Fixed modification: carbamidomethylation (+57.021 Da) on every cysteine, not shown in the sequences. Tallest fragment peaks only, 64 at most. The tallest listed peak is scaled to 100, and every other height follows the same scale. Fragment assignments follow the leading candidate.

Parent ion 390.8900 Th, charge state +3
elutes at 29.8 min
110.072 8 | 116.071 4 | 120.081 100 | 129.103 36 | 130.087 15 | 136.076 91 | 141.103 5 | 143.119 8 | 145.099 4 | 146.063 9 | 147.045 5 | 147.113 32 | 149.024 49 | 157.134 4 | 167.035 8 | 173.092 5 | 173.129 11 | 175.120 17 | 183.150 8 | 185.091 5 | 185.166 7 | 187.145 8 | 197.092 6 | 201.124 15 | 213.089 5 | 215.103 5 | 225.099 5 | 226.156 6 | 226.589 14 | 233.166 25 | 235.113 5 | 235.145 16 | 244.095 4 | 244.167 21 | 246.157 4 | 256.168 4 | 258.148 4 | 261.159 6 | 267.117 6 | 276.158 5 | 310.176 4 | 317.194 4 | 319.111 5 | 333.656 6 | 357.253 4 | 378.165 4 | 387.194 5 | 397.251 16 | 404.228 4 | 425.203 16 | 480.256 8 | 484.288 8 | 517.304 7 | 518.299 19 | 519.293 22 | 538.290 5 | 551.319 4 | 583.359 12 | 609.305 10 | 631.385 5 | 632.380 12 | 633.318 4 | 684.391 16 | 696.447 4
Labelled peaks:
* 147.113 = y1
* 397.251 = y3
* 484.288 = y4
* 583.359 = y5
* 696.447 = y6
* 378.165 = b3
* 129.103 = y1-H2O
* 130.087 = y1-NH3
* 235.145 = a2
* 110.072 = H immonium
* 136.076 = Y immonium
Proposed sequence: YVDPLVSHLK
Posterior probability: 99%
Close rivals: none in contention
Modified residues: none
Elemental formula: C55H87N13O15
Residues the ladder does not order: Y1-D3, H8-L9

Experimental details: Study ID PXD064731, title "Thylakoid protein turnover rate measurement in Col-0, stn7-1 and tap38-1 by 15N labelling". Sample from Arabidopsis thaliana. The protein sample was treated with trypsin for digestion. Precursors were fragmented using HCD; instrument: Orbitrap Exploris 240.